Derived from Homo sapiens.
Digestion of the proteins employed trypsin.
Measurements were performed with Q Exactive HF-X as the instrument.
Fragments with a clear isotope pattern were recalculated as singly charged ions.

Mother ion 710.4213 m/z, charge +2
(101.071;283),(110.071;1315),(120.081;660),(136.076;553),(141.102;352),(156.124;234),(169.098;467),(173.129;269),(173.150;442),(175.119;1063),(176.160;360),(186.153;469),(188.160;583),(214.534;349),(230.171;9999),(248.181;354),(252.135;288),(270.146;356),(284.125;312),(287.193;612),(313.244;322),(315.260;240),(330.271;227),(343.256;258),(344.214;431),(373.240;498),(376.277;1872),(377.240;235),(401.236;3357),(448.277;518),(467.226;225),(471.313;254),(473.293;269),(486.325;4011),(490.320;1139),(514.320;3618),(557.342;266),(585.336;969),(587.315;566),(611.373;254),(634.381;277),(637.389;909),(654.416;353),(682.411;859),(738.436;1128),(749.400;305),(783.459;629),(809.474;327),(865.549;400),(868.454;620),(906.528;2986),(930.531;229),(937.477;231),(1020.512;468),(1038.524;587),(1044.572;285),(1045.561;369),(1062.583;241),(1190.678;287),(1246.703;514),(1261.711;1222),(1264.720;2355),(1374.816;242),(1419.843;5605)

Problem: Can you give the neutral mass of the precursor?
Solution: Neutral mass = 2 × (m/z − 1.00728) = 1418.828 Da.

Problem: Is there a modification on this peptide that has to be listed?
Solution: Yes, as follows: a TMT 6/10/11-plex tag on the N-terminus and a TMT 6/10/11-plex tag on K10.

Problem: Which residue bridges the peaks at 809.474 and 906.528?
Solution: Subtraction gives 97.054, which matches the residue mass of proline (P) (97.053).

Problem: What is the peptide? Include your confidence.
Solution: [TMT6plex]-GGGLPATFNK[TMT6plex]
Conf.: very high, 99%
Not ruled out: none found

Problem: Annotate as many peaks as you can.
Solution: y1 376.28; y2 490.32; y3 637.39; y4 738.44; y5 809.47; y6 906.53; b1 287.19; b2 344.21; b3 401.24; b4 514.32; b5 611.37; b6 682.41; b7 783.46; b8 930.53; b9 1044.57; y2-NH3 473.29; a3 373.24; a4 486.33; a6 654.42; prec 1419.84; internal PAT-H2O 252.14; internal PAT 270.15; imm(F) 120.08; cleaved tag 230.17